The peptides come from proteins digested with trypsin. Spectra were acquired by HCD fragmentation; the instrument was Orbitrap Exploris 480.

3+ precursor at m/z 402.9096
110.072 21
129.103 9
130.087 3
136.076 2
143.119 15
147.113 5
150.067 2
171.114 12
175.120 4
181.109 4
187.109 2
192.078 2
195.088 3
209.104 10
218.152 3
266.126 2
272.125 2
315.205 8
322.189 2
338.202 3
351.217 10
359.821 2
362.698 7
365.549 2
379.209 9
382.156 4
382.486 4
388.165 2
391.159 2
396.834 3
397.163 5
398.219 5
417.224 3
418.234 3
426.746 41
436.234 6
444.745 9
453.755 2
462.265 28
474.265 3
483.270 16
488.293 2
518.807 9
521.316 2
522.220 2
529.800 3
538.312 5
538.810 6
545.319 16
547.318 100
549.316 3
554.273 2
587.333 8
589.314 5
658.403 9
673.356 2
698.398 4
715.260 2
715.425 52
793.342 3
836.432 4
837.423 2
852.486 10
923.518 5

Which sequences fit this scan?
IGIAHGLGNARK
Confidence: 99%

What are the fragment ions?
110.072 Imm-H
129.103 y1-H2O
130.087 y1-NH3
143.119 a2
147.113 y1
171.114 b2
181.109 internal-AH-CO
195.088 internal-HG
209.104 internal-AH
266.126 internal-AHG
322.189 internal-IAH
379.209 internal-GIAH
418.234 y8-NH3++
426.746 y8++
453.755 y9-NH3++
462.265 y9++
488.293 y4
518.807 y10++
538.810 y11-NH3++
545.319 y5
547.318 y11++
549.316 b6
658.403 y6
698.398 y7-NH3
715.425 y7
852.486 y8
923.518 y9

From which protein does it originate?
NADH:ubiquinone oxidoreductase (C3Y92_00840, A0A4V0YQC9, Solidesulfovibrio carbinolicus), residues 480 to 491.

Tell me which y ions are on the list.
y1, y4, y5, y6, y7, y8, y9, y10 and y11.